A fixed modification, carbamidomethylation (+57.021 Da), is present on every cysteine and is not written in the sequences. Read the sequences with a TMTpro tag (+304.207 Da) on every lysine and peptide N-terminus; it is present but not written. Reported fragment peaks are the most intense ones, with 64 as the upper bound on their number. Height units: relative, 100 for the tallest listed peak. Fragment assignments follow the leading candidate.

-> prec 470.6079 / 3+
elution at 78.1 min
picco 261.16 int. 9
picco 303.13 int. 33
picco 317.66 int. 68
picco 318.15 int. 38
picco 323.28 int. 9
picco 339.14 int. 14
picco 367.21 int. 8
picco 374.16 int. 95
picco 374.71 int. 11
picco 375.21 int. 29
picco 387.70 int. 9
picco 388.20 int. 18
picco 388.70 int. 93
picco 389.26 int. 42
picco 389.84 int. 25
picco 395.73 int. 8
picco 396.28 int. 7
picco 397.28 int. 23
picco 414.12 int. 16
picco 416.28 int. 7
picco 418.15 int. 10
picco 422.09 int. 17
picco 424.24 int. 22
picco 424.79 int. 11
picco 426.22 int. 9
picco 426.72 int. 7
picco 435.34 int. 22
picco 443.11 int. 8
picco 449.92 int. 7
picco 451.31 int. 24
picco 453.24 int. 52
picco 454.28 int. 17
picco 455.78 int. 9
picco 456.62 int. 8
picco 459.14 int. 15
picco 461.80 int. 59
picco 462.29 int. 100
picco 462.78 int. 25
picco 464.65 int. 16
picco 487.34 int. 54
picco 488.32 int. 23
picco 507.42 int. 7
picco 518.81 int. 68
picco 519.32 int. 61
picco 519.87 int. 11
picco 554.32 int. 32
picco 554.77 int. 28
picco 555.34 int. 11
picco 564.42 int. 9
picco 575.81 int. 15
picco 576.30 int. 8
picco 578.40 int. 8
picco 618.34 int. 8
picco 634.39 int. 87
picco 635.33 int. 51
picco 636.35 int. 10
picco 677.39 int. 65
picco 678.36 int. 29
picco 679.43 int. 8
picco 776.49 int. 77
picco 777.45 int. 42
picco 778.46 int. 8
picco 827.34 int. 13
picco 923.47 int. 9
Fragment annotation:
462.29 b6++
374.16 y3+
388.70 b5++
634.39 y5+
776.49 b5+
317.66 y5++
518.81 b7++
677.39 b4+
487.34 y4+
453.24 b6-H2O++
777.45 b5+ iso1
303.13 y2+
554.32 b8++
678.36 b4+ iso1
488.32 y4+ iso1
464.65 prec-H2O+++
923.47 b6+
367.21 y6++
618.34 b9++
395.73 y7++
507.42 b2+
Best candidate: SDLGVFLAQR
Conf.: 99%
Competing matches: none in contention
Modifications: only the fixed ones | Molecular formula: C57[13C]7H105N15[15N]2O18 | Monoisotopic mass: 1408.7999 Da | Precursor error: +1.4 ppm | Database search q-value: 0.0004 | Source protein: tRNA dimethylallyltransferase (miaA, A0A291QHE3) | Precursor neutral mass: 1408.802 Da

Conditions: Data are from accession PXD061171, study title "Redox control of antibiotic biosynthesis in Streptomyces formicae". Species of origin: Streptomyces formicae. Conditions of this sample: material: whole-cell biomass; medium: SFM agar; time: 5 days growth. Proteins were digested with trypsin. How were the spectra acquired? On Orbitrap Eclipse, using CID. MS2 resolution: low (0.5 m/z tolerance).